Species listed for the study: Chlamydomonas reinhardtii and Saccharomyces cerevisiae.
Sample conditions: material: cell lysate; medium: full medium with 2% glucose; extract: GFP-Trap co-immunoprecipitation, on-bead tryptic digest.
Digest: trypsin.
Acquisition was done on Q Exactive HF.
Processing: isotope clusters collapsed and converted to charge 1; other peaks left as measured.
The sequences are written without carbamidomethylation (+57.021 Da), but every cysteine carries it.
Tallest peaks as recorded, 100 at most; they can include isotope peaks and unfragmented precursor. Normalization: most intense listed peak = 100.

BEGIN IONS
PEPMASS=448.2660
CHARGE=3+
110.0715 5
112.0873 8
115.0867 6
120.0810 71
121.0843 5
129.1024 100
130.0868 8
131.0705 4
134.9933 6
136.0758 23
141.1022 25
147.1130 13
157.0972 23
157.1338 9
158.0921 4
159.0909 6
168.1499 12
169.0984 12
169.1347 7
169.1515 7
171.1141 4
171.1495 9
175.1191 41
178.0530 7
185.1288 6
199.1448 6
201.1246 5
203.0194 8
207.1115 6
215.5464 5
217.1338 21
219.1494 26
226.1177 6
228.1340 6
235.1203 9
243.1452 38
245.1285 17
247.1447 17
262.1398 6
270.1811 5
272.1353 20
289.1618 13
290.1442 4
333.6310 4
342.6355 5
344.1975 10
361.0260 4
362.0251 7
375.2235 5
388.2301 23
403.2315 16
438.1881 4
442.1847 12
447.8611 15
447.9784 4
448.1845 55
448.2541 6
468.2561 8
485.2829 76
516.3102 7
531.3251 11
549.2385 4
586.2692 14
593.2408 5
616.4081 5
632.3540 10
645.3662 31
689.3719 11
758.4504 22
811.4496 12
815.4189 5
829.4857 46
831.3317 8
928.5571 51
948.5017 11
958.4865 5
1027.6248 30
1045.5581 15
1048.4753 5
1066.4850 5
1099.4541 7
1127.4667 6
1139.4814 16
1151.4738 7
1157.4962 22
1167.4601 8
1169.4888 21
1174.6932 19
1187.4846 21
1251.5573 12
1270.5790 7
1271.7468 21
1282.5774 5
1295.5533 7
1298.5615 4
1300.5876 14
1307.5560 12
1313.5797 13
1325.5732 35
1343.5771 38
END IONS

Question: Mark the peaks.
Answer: {"120.0810": "F immonium", "928.5571": "y8", "829.4857": "y7", "175.1191": "y1", "645.3662": "y5", "1027.6248": "y9", "141.1022": "a2", "758.4504": "y6", "1271.7468": "y11", "272.1353": "y2-H2O", "1174.6932": "y10", "403.2315": "y3", "169.0984": "b2", "531.3251": "y4", "344.1975": "int. PFV", "112.0873": "R-NH3 immonium", "270.1811": "int. VVA", "121.0843": "F immonium iso1", "290.1442": "y2", "158.0921": "y1-NH3"}

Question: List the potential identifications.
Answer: APFVVALNKIDR - high, 99%

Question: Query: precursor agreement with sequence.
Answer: -0.5 ppm, based on a calculated m/z of 448.2662.

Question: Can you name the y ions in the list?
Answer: y1, y2, y3, y4, y5, y6, y7, y8, y9, y10 and y11.

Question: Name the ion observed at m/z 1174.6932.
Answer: m/z 1174.6932 is due to y10, that is, the last 10 residues (FVVALNKIDR), charge 1+.